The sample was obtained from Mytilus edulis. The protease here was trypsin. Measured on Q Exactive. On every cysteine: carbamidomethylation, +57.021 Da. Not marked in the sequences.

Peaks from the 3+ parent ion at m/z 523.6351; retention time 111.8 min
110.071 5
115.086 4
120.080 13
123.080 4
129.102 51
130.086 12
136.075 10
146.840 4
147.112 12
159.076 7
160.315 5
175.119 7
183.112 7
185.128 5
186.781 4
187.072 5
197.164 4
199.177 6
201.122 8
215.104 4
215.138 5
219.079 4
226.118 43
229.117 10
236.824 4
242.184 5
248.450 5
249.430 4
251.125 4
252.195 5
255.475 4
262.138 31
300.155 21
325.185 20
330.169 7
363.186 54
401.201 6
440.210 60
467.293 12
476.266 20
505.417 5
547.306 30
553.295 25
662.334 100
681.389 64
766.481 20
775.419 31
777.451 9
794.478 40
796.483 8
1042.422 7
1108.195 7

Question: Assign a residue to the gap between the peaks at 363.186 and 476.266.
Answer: Measured gap 113.080 versus residue mass 113.084: a match to leucine or isoleucine (L/I).

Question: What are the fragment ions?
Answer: 147.11 = y1 +K; 262.14 = y2 +D; 363.19 = y3 +T; 476.27 = y4 +L; 547.31 = y5 +A; 662.33 = y6 +D; 775.42 = y7 +I; 242.18 = b2 +KL; 467.29 = b4 +PQ; 681.39 = b6 +VD; 794.48 = b7 +L; 129.10 = y1-H2O; 130.09 = y1-NH3; 777.45 = b7-NH3; 766.48 = a7; 159.08 = internal-DA-CO; 185.13 = internal-AL; 187.07 = internal-DA; 201.12 = internal-DL-CO; 215.14 = internal-LT; 226.12 = internal-PQ; 229.12 = internal-DL; 300.16 = internal-IDA; 325.19 = internal-PQV; 401.20 = internal-DALT; 440.21 = internal-PQVD; 553.30 = internal-PQVDL

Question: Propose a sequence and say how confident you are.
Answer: KLPQVDLIDALTDK
Estimated confidence: 0.99
Not ruled out: none

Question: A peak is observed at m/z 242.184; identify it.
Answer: That peak, m/z 242.184, is b2: the first 2 residues (KL), charge 1+.

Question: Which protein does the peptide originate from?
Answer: Thioredoxin domain-containing protein (MEDL_39395, A0A8S3T5W7), residues 378 to 391.

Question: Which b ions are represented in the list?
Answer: b2, b4, b6 and b7.

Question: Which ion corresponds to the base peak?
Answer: At m/z 662.334: y6, corresponding to the last 6 residues (DALTDK), charge 1+.